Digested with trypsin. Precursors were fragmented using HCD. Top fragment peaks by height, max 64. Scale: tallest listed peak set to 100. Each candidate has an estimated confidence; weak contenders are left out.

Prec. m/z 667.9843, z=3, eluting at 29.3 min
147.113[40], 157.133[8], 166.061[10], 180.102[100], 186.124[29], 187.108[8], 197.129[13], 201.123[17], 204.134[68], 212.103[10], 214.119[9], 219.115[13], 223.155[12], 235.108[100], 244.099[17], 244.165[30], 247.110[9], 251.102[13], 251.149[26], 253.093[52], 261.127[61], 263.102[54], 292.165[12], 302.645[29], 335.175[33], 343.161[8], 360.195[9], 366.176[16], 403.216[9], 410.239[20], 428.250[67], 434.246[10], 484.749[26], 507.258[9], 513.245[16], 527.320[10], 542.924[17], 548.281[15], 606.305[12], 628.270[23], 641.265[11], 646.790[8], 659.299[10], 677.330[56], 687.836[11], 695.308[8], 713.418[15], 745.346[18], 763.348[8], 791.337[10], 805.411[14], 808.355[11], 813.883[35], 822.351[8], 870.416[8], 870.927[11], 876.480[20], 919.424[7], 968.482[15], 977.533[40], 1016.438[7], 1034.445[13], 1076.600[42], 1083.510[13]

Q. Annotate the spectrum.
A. 147.113 y1 +K; 204.134 y2 +G; 335.175 y3 +M; 434.246 y4 +V; 548.281 y5 +N; 677.330 y6 +E; 805.411 y7 +K; 403.216 y7(2+); 968.482 y8 +Y; 484.749 y8(2+); 1083.510 y9 +D; 606.305 y10(2+) +K; 687.836 y11(2+) +Y; 745.346 y12(2+) +D; 813.883 y13(2+) +H; 542.924 y13(3+); 870.416 y14(2+) +L; 263.102 b2 +DF; 513.245 b4 +LH; 628.270 b5 +D; 791.337 b6 +Y; 919.424 b7 +K; 1034.445 b8 +D; 186.124 y2-H2O; 187.108 y2-NH3; 1016.438 b8-H2O; 235.108 a2; 214.119 internal-NV; 223.155 internal-LH-CO; 251.149 internal-LH; 253.093 internal-HD; 292.165 internal-YK; 343.161 internal-ENV; 366.176 internal-LHD

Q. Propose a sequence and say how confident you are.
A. DFLHDYKDYKENVMGK
Estimated probability: 0.99